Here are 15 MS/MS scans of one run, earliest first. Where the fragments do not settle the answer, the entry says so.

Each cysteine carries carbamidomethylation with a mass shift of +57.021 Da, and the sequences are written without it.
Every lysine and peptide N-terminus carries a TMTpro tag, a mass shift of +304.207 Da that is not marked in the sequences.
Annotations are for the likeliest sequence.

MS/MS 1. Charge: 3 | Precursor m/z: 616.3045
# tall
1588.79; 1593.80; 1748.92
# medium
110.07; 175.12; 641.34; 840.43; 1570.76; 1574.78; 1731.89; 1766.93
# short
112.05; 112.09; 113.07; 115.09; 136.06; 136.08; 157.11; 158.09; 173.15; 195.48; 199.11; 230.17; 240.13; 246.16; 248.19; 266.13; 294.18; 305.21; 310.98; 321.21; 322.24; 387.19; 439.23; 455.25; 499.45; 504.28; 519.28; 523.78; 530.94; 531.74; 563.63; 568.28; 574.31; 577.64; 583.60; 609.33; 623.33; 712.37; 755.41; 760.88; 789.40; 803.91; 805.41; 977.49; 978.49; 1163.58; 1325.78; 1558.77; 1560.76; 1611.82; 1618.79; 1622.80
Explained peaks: 175.12 [y1 +R], 504.28 [y4 +SLE], 641.34 [y5 +H], 712.37 [y6 +A], 840.43 [y7 +Q], 977.49 [y8 +H], 157.11 [y1-H2O], 158.09 [y1-NH3], 623.33 [y5-H2O], 294.18 [b3-H3PO4++], 455.25 [b6-H3PO4++], 519.28 [b7-H3PO4++], 110.07 [imm H], 112.09 [imm R-NH3], 305.21 [intact tag]
Putative peptide: GS(ph)RGQHQAHSLER
Estimated probability: 99%
Runners-up: none close
Share of listed intensity explained: 14%

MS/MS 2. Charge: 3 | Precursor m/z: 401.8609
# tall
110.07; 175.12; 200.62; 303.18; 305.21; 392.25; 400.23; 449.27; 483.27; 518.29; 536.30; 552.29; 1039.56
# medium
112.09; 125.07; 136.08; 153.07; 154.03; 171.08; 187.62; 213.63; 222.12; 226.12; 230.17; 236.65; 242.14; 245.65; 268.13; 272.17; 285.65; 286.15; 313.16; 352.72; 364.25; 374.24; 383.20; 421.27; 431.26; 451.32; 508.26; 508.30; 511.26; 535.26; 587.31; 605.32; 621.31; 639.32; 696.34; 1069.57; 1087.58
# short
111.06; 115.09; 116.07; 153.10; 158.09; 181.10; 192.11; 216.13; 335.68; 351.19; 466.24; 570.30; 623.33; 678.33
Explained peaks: 175.12 [y1 +R], 303.18 [y2 +Q], 400.23 [y3 +P], 200.62 [y3++], 392.25 [b1 +S], 449.27 [b2 +G], 536.30 [b3 +S], 623.33 [b4 +S], 158.09 [y1-NH3], 286.15 [y2-NH3], 383.20 [y3-NH3], 192.11 [y3-NH3++], 483.27 [y4-H3PO4], 242.14 [y4-H3PO4++], 570.30 [y5-H3PO4], 285.65 [y5-H3PO4++], 431.26 [b2-H2O], 518.29 [b3-H2O], 605.32 [b4-H2O], 364.25 [a1], 421.27 [a2], 508.30 [a3], 226.12 [internal PQ], 112.09 [imm R-NH3], 305.21 [intact tag]
Putative peptide: SGSST(ph)PQR
Estimated probability: 99%
Runners-up: none close
Share of listed intensity explained: 59%

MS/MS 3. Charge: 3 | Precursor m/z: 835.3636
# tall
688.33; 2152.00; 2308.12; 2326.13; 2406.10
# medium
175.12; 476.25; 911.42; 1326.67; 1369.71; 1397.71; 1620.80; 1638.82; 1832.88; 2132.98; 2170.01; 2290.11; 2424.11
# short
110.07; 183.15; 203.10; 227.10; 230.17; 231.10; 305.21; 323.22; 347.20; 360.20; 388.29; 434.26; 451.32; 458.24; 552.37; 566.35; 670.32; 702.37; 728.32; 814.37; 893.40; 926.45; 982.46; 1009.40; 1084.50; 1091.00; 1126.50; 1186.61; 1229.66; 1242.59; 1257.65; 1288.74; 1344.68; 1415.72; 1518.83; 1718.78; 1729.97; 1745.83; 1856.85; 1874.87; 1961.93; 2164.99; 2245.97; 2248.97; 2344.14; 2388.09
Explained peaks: 175.12 [y1 +R], 347.20 [y3 +TA], 476.25 [y4 +E], 688.33 [y6 +PD], 1009.40 [y9 +PGS(ph)], 434.26 [b1 +E], 360.20 [b3++ +ER], 1186.61 [b10], 1257.65 [b11 +A], 458.24 [y4-H2O], 670.32 [y6-H2O], 814.37 [y8-H3PO4], 911.42 [y9-H3PO4], 982.46 [y10-H3PO4], 702.37 [b3-NH3], 1326.67 [b12-H3PO4], 1397.71 [b13-H3PO4], 1718.78 [b16-H3PO4], 1229.66 [a11], 305.21 [intact tag]
Putative peptide: EERPGAAGGGAS(ph)APGS(ph)PDETAR
Estimated probability: 99%
Runners-up: none close
Share of listed intensity explained: 22%

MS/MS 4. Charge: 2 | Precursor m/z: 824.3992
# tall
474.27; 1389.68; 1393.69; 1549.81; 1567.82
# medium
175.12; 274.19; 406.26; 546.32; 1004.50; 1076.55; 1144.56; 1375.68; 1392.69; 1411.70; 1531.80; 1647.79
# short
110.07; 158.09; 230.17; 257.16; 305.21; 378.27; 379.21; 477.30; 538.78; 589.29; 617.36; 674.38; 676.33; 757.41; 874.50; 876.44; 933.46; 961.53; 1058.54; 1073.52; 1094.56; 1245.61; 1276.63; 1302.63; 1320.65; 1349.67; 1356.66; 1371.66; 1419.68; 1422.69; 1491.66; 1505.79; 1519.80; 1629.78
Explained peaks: 175.12 [y1 +R], 274.19 [y2 +V], 474.27 [y4 +AE], 589.29 [y5 +D], 676.33 [y6 +S], 876.44 [y8 +TV], 933.46 [y9 +G], 1004.50 [y10 +A], 406.26 [b1 +T], 477.30 [b2 +A], 158.09 [y1-NH3], 257.16 [y2-NH3], 1073.52 [y11-H3PO4], 1144.56 [y12-H3PO4], 546.32 [b3-H3PO4], 617.36 [b4-H3PO4], 674.38 [b5-H3PO4], 874.50 [b7-H3PO4], 961.53 [b8-H3PO4], 1076.55 [b9-H3PO4], 1276.63 [b11-H3PO4], 378.27 [a1], 1647.79 [parent], 305.21 [intact tag]
Putative peptide: TAS(ph)AGTVSDAEVR
Estimated probability: 99%
Runners-up: none close
Share of listed intensity explained: 28%

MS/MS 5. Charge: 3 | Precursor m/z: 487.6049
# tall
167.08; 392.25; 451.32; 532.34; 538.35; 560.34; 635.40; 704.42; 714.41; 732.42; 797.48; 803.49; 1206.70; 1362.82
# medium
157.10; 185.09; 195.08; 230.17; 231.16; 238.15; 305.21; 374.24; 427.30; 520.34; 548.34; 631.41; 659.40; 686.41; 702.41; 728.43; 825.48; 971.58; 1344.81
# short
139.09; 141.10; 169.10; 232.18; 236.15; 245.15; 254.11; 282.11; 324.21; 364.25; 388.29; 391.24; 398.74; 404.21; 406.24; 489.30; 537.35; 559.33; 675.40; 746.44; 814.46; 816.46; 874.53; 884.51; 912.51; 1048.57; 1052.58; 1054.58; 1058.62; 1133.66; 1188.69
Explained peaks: 451.32 [y1 +K], 538.35 [y2 +S], 635.40 [y3 +P], 392.25 [b1 +S], 489.30 [b2 +P], 560.34 [b3 +A], 659.40 [b4 +V], 520.34 [y2-H2O], 704.42 [y4-H3PO4], 803.49 [y5-H3PO4], 874.53 [y6-H3PO4], 971.58 [y7-H3PO4], 728.43 [b5-H3PO4], 825.48 [b6-H3PO4], 912.51 [b7-H3PO4], 364.25 [a1], 532.34 [a3], 631.41 [a4], 141.10 [internal PA-CO], 157.10 [internal PS-CO], 167.08 [internal PS-H2O], 169.10 [internal PA], 185.09 [internal PS], 305.21 [intact tag]
Putative peptide: SPAVS(ph)PSK
Estimated probability: 99%
Runners-up: none close
Share of listed intensity explained: 64%

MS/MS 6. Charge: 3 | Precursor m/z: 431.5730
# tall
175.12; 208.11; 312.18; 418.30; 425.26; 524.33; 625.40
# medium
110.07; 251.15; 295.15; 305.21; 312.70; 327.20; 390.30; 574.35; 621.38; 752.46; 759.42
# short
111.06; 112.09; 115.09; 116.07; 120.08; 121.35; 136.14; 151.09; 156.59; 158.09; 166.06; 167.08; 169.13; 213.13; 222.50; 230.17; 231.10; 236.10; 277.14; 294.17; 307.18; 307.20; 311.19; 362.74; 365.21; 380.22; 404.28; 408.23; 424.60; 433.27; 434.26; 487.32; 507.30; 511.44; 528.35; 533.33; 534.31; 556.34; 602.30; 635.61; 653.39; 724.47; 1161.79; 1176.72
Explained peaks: 175.12 [y1 +R], 312.18 [y2 +H], 156.59 [y2++], 425.26 [y3 +L], 213.13 [y3++], 524.33 [y4 +V], 621.38 [y5 +P], 311.19 [y5++], 418.30 [b1 +L], 158.09 [y1-NH3], 294.17 [y2-H2O], 295.15 [y2-NH3], 408.23 [y3-NH3], 507.30 [y4-NH3], 487.32 [b2-H2O], 574.35 [b3-H3PO4], 390.30 [a1], 110.07 [imm H], 112.09 [imm R-NH3], 305.21 [intact tag]
Putative peptide: LSS(ph)PVLHR
Estimated probability: 70%
Runners-up: LS(ph)SPVLHR (confidence 25%)
The doubt is over which residue is modified.

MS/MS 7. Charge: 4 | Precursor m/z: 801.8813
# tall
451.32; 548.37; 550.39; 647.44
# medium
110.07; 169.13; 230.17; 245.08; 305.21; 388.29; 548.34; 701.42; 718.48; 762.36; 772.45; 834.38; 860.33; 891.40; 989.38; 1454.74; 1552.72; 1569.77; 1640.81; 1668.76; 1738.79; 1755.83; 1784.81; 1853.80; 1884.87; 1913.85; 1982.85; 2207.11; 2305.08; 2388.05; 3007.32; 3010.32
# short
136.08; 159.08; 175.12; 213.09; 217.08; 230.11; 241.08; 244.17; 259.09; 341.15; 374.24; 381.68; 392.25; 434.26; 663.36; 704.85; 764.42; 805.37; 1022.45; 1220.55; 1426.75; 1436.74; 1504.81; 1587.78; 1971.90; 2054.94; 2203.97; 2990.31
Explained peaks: 451.32 [y1 +K], 550.39 [y2 +V], 647.44 [y3 +P], 718.48 [y4 +A], 392.25 [b1 +S], 860.33 [b5], 989.38 [b6 +E], 1552.72 [b8 +MK], 834.38 [b9++ +D], 1738.79 [b10 +A], 1853.80 [b11 +D], 1982.85 [b12 +E], 762.36 [b5-H3PO4], 891.40 [b6-H3PO4], 1022.45 [b7-H3PO4], 1454.74 [b8-H3PO4], 1569.77 [b9-H3PO4], 1640.81 [b10-H3PO4], 1755.83 [b11-H3PO4], 1884.87 [b12-H3PO4], 1971.90 [b13-H3PO4], 159.08 [internal TG], 217.08 [internal ES], 245.08 [internal ED], 341.15 [internal GDAP], 548.34 [internal KD], 305.21 [intact tag]
Putative peptide: SGS(ph)EDEMKDADESTGSGDAPVK
Estimated probability: 95%
Runners-up: none close
Share of listed intensity explained: 61%

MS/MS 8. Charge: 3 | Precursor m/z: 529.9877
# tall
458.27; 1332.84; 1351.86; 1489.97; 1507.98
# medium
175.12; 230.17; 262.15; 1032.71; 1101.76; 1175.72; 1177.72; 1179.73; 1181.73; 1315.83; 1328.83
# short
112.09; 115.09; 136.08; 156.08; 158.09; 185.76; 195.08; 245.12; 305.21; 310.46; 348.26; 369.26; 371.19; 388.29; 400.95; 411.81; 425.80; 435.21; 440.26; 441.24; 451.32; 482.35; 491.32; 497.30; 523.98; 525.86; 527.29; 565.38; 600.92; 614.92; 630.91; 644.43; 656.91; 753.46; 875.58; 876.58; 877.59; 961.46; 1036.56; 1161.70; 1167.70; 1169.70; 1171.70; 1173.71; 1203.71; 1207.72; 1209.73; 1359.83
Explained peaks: 175.12 [y1 +R], 262.15 [y2 +S], 458.27 [y4 +PV], 369.26 [b1++ +K], 425.80 [b2++ +L], 482.35 [b3++ +L], 158.09 [y1-NH3], 245.12 [y2-NH3], 440.26 [y4-H2O], 441.24 [y4-NH3], 527.29 [y5-H3PO4], 753.46 [y7-H3PO4], 1032.71 [b4-H3PO4], 1209.73 [b5-H2O], 565.38 [b5-H3PO4++], 614.92 [b6-H3PO4++], 523.98 [parent-H2O+++], 112.09 [imm R-NH3], 305.21 [intact tag]
Putative peptide: KLLS(ph)PVSR
Estimated probability: 99%
Runners-up: none close
Share of listed intensity explained: 21%

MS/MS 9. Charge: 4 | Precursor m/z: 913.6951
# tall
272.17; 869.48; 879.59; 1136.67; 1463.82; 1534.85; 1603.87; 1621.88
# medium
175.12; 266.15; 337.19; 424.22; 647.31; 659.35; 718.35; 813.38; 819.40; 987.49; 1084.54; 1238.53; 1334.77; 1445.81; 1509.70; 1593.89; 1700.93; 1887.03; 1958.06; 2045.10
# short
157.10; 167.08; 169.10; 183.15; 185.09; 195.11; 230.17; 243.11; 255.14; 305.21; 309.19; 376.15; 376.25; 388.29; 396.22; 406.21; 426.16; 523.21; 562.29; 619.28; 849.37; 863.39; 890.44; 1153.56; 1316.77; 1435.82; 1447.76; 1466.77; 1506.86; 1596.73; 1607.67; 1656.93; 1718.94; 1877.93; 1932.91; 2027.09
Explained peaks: 175.12 [y1 +R], 272.17 [y2 +P], 647.31 [y5 +PYD], 718.35 [y6 +A], 819.40 [y7 +T], 890.44 [y8 +A], 987.49 [y9 +P], 1084.54 [y10 +P], 1607.67 [y15], 376.25 [b1 +A], 879.59 [b3 +AK], 1136.67 [b5 +PC], 1334.77 [b7 +PT], 1463.82 [b8 +E], 1534.85 [b9 +A], 1621.88 [b10 +S], 1718.94 [b11 +P], 1887.03 [b13 +PA], 1958.06 [b14 +A], 2045.10 [b15 +S], 255.14 [y2-NH3], 1153.56 [y11-H3PO4], 1509.70 [y15-H3PO4], 1596.73 [y16-H3PO4], 1932.91 [y20-H3PO4], 1316.77 [b7-H2O], 1445.81 [b8-H2O], 1603.87 [b10-H2O], 1700.93 [b11-H2O], 2027.09 [b15-H2O], 1435.82 [a8], 1506.86 [a9], 1593.89 [a10], 157.10 [internal SP-CO], 167.08 [internal SP-H2O], 169.10 [internal PA], 185.09 [internal SP], 195.11 [internal PP], 266.15 [internal PPA], 337.19 [internal PPAA], 376.15 [internal PYD], 424.22 [internal PPAAS], 305.21 [intact tag]
Putative peptide: AAKPCPTEASPPAASPSGDS(ph)PPATAPYDPR
Estimated probability: 90%
Runners-up: AAKPCPTEASPPAASPS(ph)GDSPPATAPYDPR (confidence 10%)
The doubt is over which residue is modified.
Share of listed intensity explained: 84%

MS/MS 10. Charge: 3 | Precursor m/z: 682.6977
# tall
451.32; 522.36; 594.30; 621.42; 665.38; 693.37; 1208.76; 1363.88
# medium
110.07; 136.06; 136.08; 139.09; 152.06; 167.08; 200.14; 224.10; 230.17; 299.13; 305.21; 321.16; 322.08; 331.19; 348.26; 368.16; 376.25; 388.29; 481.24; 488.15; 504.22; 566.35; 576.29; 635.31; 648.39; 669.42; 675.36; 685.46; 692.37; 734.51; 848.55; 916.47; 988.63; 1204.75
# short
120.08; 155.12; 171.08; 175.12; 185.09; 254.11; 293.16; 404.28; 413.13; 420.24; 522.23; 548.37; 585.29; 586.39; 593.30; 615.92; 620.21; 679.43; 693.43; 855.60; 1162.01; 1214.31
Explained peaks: 451.32 [y1 +K], 522.36 [y2 +A], 621.42 [y3 +V], 734.51 [y4 +I], 848.55 [y5 +N], 420.24 [b1 +D], 594.30 [b3 +SS], 693.37 [b4 +V], 576.29 [b3-H2O], 675.36 [b4-H2O], 916.47 [b7-H3PO4], 665.38 [a4], 167.08 [internal PS-H2O], 185.09 [internal PS], 299.13 [internal PSN], 322.08 [internal PGS(ph)], 620.21 [internal PGS(ph)PSN], 305.21 [intact tag]
Putative peptide: DSSVPGS(ph)PSNIVAK
Estimated probability: 95%
Runners-up: none close
Share of listed intensity explained: 51%

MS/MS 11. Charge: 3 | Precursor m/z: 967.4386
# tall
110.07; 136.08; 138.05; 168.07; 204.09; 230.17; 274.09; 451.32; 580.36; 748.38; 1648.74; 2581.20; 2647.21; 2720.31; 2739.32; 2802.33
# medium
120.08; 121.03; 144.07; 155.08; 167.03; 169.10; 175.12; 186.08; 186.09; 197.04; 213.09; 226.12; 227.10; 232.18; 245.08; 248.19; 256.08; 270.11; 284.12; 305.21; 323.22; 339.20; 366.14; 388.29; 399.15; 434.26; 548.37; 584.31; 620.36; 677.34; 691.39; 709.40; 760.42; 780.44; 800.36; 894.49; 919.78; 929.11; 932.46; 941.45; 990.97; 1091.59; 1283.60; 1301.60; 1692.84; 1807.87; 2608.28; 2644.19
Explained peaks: 451.32 [y1 +K], 580.36 [y2 +E], 434.26 [b1 +E], 620.36 [b3 +SV], 691.39 [b4 +A], 1091.59 [y7-CH4SO], 760.42 [b5-H3PO4], 932.46 [b7-H3PO4], 305.21 [intact tag]
Putative peptide: ESVAS(ph)GDDRAEEDM(ox)DEALEK
Estimated probability: 90%
Runners-up: none close
Share of listed intensity explained: 13%

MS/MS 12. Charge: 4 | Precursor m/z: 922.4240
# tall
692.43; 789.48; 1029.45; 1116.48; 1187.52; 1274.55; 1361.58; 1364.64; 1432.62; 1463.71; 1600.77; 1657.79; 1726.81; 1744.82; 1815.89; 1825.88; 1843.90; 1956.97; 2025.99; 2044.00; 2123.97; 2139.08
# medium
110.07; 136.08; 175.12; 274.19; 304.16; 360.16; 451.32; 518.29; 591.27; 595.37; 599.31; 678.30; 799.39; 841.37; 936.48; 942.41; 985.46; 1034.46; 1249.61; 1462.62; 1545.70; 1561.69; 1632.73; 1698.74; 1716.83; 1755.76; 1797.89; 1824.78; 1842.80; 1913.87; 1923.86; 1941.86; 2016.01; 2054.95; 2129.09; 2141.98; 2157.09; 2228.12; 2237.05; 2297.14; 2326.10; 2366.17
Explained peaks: 175.12 [y1 +R], 304.16 [y2 +E], 591.27 [y5 +SAE], 678.30 [y6 +S], 841.37 [y7 +Y], 942.41 [y8 +T], 1029.45 [y9 +S], 1116.48 [y10 +S], 1187.52 [y11 +A], 1274.55 [y12 +S], 1361.58 [y13 +S], 1432.62 [y14 +A], 1545.70 [y15 +L], 1632.73 [y16 +S], 1034.46 [b6], 1462.62 [b10], 1561.69 [b11 +V], 1698.74 [b12 +H], 1755.76 [b13 +G], 1842.80 [b14 +S], 1941.86 [b15 +V], 2054.95 [b16 +L], 2141.98 [b17 +S], 2326.10 [b19 +LA], 518.29 [b3-H3PO4], 936.48 [b6-H3PO4], 1249.61 [b9-H3PO4], 1364.64 [b10-H3PO4], 1463.71 [b11-H3PO4], 1600.77 [b12-H3PO4], 1657.79 [b13-H3PO4], 1744.82 [b14-H3PO4], 1824.78 [b14-H2O], 1843.90 [b15-H3PO4], 1923.86 [b15-H2O], 1956.97 [b16-H3PO4], 2044.00 [b17-H3PO4], 2123.97 [b17-H2O], 2157.09 [b18-H3PO4], 2237.05 [b18-H2O], 2228.12 [b19-H3PO4], 1913.87 [a15], 110.07 [imm H], 136.08 [imm Y]
Putative peptide: S(ph)GSFRDPTDDVHGSVLSLASSASSTYSSAEER
Estimated probability: 70%
Runners-up: SGS(ph)FRDPTDDVHGSVLSLASSASSTYSSAEER (confidence 30%)
The doubt is over which residue is modified.

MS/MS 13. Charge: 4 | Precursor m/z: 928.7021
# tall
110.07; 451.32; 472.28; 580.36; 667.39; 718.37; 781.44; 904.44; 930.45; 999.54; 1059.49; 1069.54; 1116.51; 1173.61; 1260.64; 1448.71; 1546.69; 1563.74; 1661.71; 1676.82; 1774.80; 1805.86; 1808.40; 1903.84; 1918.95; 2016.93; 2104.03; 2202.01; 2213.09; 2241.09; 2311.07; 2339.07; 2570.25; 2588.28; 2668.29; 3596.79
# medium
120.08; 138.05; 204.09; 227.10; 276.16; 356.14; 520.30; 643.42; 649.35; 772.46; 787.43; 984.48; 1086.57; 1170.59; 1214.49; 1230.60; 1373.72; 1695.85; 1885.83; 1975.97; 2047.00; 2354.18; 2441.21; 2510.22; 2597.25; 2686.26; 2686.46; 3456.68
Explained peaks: 451.32 [y1 +K], 580.36 [y2 +E], 667.39 [y3 +S], 781.44 [y4 +N], 999.54 [y6 +AF], 1086.57 [y7 +S], 1173.61 [y8 +S], 1260.64 [y9 +S], 1373.72 [y10 +L], 1695.85 [y14], 984.48 [b5], 1546.69 [b10], 1661.71 [b11 +D], 1774.80 [b12 +L], 1903.84 [b13 +E], 2016.93 [b14 +I], 2202.01 [b17 +GAG], 2339.07 [b18 +H], 1069.54 [y7-NH3], 643.42 [b3-H3PO4], 772.46 [b4-H3PO4], 1448.71 [b10-H3PO4], 1563.74 [b11-H3PO4], 1676.82 [b12-H3PO4], 1805.86 [b13-H3PO4], 1885.83 [b13-H2O], 1918.95 [b14-H3PO4], 1975.97 [b15-H3PO4], 2047.00 [b16-H3PO4], 2104.03 [b17-H3PO4], 2241.09 [b18-H3PO4], 2354.18 [b19-H3PO4], 2441.21 [b20-H3PO4], 2311.07 [a18], 110.07 [imm H], 120.08 [imm F]
Putative peptide: RLS(ph)ENSCSLDDLEIGAGHLSSSAFNSEK
Estimated probability: 75%
Runners-up: RLSENS(ph)CSLDDLEIGAGHLSSSAFNSEK (confidence 15%); RLSENSCS(ph)LDDLEIGAGHLSSSAFNSEK (confidence 10%)
The doubt is over which residue is modified.

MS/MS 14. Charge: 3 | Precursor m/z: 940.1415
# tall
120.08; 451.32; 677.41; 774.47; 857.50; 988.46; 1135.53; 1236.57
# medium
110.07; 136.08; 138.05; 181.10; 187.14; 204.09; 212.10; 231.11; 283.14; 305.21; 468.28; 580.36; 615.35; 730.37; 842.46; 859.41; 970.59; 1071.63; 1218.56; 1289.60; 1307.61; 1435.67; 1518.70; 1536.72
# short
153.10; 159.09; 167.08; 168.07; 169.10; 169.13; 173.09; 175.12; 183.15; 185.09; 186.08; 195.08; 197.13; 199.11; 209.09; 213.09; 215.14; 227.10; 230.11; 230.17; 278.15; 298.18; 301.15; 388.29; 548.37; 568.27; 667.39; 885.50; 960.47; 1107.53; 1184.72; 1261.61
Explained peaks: 451.32 [y1 +K], 580.36 [y2 +E], 677.41 [y3 +P], 774.47 [y4 +P], 468.28 [b1 +Y], 615.35 [b2 +F], 730.37 [b3 +D], 859.41 [b4 +E], 988.46 [b5 +E], 1135.53 [b6 +F], 1236.57 [b7 +T], 1307.61 [b8 +A], 1435.67 [b9 +Q], 1536.72 [b10 +T], 857.50 [y5-H3PO4], 970.59 [y6-H3PO4], 1071.63 [y7-H3PO4], 1184.72 [y8-H3PO4], 1218.56 [b7-H2O], 1289.60 [b8-H2O], 1518.70 [b10-H2O], 960.47 [a5], 1107.53 [a6], 173.09 [internal TA], 187.14 [internal TI-CO], 197.13 [internal TI-H2O], 199.11 [internal PE-CO], 209.09 [internal PE-H2O], 212.10 [internal QT-H2O], 215.14 [internal TI], 227.10 [internal PE], 230.11 [internal QT], 283.14 [internal TAQ-H2O], 301.15 [internal TAQ], 120.08 [imm F], 136.08 [imm Y], 305.21 [intact tag]
Putative peptide: YFDEEFTAQTITIT(ph)PPEK
Estimated probability: 99%
Runners-up: none close
Share of listed intensity explained: 84%

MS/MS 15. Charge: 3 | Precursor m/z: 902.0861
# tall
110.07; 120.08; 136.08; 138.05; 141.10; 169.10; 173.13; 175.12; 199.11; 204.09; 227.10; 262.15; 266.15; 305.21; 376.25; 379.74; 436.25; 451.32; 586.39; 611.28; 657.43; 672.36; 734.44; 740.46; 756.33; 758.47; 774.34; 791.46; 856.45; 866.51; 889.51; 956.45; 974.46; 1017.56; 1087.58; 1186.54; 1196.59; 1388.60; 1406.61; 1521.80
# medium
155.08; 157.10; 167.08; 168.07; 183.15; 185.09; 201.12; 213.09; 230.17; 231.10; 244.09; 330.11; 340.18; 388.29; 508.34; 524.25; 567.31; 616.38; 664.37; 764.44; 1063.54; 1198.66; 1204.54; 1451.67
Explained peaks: 175.12 [y1 +R], 262.15 [y2 +S], 524.25 [y4 +FD], 611.28 [y5 +S], 774.34 [y6 +Y], 974.46 [y8 +SL], 1204.54 [y10 +TE], 1406.61 [y12 +SD], 376.25 [b1 +A], 586.39 [b3 +PL], 657.43 [b4 +A], 758.47 [b5 +T], 889.51 [b6 +M], 756.33 [y6-H2O], 956.45 [y8-H2O], 1186.54 [y10-H2O], 1388.60 [y12-H2O], 740.46 [b5-H2O], 1087.58 [b8-H3PO4], 173.13 [internal LS-CO], 201.12 [internal LS], 213.09 [internal TE-H2O], 231.10 [internal TE], 120.08 [imm F], 136.08 [imm Y], 305.21 [intact tag]
Putative peptide: APLATMES(ph)LSDTESLYSFDSR
Estimated probability: 75%
Runners-up: APLATMESLSDTES(ph)LYSFDSR (confidence 15%)
The doubt is over which residue is modified.

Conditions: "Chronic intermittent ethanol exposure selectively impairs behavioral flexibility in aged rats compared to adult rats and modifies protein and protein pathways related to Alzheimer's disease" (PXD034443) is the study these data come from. This sample is of Rattus norvegicus origin. Sample details: material: hippocampus; time: young adult (8 weeks old at start); extract: phosphopeptide enrichment; tmt mix: ethanol gavage and water gavage rats; fraction: 3. Proteins were subjected to digestion with trypsin. Measured on Q Exactive HF.